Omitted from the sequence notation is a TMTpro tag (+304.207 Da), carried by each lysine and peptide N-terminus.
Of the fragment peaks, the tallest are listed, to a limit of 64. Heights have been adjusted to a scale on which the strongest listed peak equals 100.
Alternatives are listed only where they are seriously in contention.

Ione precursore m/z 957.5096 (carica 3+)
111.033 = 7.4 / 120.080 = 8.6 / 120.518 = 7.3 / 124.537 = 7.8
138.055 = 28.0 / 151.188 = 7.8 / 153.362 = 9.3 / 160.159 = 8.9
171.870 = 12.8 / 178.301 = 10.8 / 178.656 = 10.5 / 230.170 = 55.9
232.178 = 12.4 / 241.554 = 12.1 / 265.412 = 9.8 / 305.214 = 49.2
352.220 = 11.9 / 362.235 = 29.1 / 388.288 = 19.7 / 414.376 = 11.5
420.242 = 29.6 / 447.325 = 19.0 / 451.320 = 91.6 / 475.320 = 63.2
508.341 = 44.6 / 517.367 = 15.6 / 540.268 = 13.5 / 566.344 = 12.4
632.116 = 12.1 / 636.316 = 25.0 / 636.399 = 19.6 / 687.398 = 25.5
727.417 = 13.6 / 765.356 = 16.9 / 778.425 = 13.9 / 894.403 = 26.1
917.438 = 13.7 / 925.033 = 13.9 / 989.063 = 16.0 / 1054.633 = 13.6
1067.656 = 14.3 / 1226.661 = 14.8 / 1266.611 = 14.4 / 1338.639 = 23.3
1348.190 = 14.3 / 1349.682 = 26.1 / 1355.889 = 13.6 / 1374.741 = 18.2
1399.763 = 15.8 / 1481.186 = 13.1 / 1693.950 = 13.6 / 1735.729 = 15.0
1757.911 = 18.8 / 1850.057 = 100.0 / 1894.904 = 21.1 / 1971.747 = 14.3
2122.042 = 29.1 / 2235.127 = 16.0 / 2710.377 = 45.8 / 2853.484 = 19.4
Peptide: DTDEEVREFLQNNLNLQGK
Assignment confidence: confident
Lower-ranked matches: none in contention
PTMs: only the fixed ones; Molecular formula: C111[13C]14H202N30[15N]4O42; Theoretical neutral mass: 2869.5067 Da; Precursor error: +0.1 ppm; Intensity explained: 30%; From protein: Ryanodine receptor 1 (Ryr1, E9PZQ0); Position in protein: 3545-3563; Species: Mus musculus; Observed mass: 2869.507 Da
Annotated peaks: Imm-F (120.08) | whole tag (305.21) | b1 (420.24) | y1 (451.32) | y2 (508.34) | b3 (636.32) | y3 (636.40) | b4 (765.36) | b5 (894.40) | y14^2 (989.06) | b13 (1894.90) | b15 (2122.04) | b16 (2235.13)

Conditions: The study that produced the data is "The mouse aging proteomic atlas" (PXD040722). The origin of the sample is Mus musculus. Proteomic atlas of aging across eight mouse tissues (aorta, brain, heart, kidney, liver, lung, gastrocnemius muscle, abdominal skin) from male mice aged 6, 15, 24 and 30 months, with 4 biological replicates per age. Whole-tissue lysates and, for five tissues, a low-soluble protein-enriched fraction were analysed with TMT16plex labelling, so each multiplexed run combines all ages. Sample conditions: strain: C57BL/6J; genotype: wild type; mixed in run: ages 6, 15, 24 and 30 months. Protease for the digest: trypsin. Data acquired on Orbitrap Fusion Lumos.